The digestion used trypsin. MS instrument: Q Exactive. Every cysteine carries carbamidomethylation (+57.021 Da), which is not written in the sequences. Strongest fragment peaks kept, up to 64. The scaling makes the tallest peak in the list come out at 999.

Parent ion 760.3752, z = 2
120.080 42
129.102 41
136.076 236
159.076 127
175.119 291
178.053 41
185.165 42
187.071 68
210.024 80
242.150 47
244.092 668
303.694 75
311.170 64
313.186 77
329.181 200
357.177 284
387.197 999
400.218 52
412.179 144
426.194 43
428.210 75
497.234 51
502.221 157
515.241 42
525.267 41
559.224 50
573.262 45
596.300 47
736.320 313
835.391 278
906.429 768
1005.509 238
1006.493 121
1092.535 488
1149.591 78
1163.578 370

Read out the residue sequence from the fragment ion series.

Precursor record: m/z 760.3752 | charge 2+ | neutral mass 1518.736 Da.

y series from the C-terminal end, starting value H2O + H+ (19.018):
y1 175.119: +156.101 = R
y3 387.197: +212.078 = a mass that would fit D + P
y4 502.221: +115.024 = D
y5 573.262: +71.041 = A
y6 736.320: +163.058 = Y
y7 835.391: +99.071 = V
y8 906.429: +71.038 = A
y9 1005.509: +99.080 = V
y10 1092.535: +87.026 = S
y11 1163.578: +71.043 = A
Subtracting the last y ion from MH+: 356.17 = unidentified residues

The b ions, taken from the N-terminus, build up from a proton (1.007):
b? 187.071: +186.064 = a mass that would fit W, or A + D, or E + G
b? 244.092: +57.021 = G
b? 357.177: +113.085 = L/I
b? 428.210: +71.033 = A
b? 515.241: +87.031 = S

Putting the steps together: <186.064>GLASVAVYAD<212.078>R. This is not a full sequence. Mass does not tell L from I, so L stands for either.

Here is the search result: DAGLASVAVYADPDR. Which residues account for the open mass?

186.064: DA, 186.064 by calculation
212.078: PD, 212.080 by calculation
Its calculated mass is 1518.731 Da, and the precursor gives 1518.736.

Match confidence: 99%
Peak assignments: y1 +R = 175.12, y3 +PD = 387.20, y4 +D = 502.22, y5 +A = 573.26, y6 +Y = 736.32, y7 +V = 835.39, y8 +A = 906.43, y9 +V = 1005.51, y10 +S = 1092.54, y11 +A = 1163.58, b2 +DA = 187.07, b3 +G = 244.09, b4 +L = 357.18, b5 +A = 428.21, b6 +S = 515.24, b6-H2O = 497.23, b7-H2O = 596.30, a2 = 159.08, a4 = 329.18, a5 = 400.22, internal AGL = 242.15, internal AGLA = 313.19, imm Y = 136.08